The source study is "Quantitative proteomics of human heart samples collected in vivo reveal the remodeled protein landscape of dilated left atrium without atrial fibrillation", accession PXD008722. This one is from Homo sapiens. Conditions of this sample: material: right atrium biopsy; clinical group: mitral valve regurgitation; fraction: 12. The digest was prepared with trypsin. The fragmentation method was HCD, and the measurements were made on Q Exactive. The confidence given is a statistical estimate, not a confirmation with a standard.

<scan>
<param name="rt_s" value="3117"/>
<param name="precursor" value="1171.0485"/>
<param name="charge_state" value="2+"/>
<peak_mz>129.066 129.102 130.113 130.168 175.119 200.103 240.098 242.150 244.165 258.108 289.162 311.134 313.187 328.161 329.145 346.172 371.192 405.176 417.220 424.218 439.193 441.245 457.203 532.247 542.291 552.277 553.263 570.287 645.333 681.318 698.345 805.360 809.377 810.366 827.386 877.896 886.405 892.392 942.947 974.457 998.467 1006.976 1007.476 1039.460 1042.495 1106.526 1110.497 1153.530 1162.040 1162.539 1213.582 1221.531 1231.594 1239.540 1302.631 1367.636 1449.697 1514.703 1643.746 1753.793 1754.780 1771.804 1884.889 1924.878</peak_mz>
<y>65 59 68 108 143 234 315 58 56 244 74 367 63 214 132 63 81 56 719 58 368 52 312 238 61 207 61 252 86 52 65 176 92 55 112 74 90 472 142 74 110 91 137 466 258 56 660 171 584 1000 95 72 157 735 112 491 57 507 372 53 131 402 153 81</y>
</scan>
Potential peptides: {"EQAQIQEFKEAFSC(+57.02)IDQNR": "confident"}
Modifications: carbamidomethylation on C14
Error: +0.8 ppm
Share of listed intensity explained: 95%
Bonds covered: 18 of 18
Order not fixed by the main ion series: none
Interpreted peaks:
| m/z | ion |
|---|---|
| 1162.539 | parent-NH3^2 |
| 1239.540 | y10 |
| 417.220 | y3 |
| 1110.497 | y9 |
| 1162.040 | parent-H2O^2 |
| 1514.703 | y12 |
| 1367.636 | y11 |
| 892.392 | y7 |
| 1039.460 | y8 |
| 1771.804 | y14 |
| 1643.746 | y13 |
| 439.193 | b4-H2O |
| 311.134 | b3-H2O |
| 240.098 | b2-H2O |
| 457.203 | b4 |
| 1042.495 | y17^2 |
| 570.287 | b5 |
| 258.108 | b2 |
| 532.247 | y4 |
| 200.103 | internal-QA |
| 328.161 | internal-QAQ |
| 552.277 | b5-H2O |
| 805.360 | y6 |
| 1231.594 | b10 |
| 1884.889 | y15 |
| 175.119 | y1 |
| 942.947 | y15^2 |
| 1007.476 | y16^2+i |
| 329.145 | b3 |
| 1754.780 | y14-NH3 |
| 1302.631 | b11 |
| 827.386 | b7 |
| 998.467 | y16-NH3^2 |
| 1213.582 | b10-H2O |
| 809.377 | b7-H2O |
| 1006.976 | y16^2 |
| 886.405 | y14^2 |
| 645.333 | y5 |
| 371.192 | internal-IQE |
| 1924.878 | b16 |
| 877.896 | y14-NH3^2 |
| 974.457 | b8 |
| 289.162 | y2 |
| 1221.531 | y10-H2O |
| 698.345 | b6 |
| 313.187 | internal-AQI |
| 542.291 | a5 |
| 553.263 | b5-NH3 |
| 242.150 | internal-QI |
| 1449.697 | b12 |
| 1106.526 | y18^2 |
| 405.176 | internal-QEF |
| 810.366 | b7-NH3 |
| 1753.793 | y14-H2O |
| 681.318 | b6-NH3 |
| 441.245 | internal-QAQI |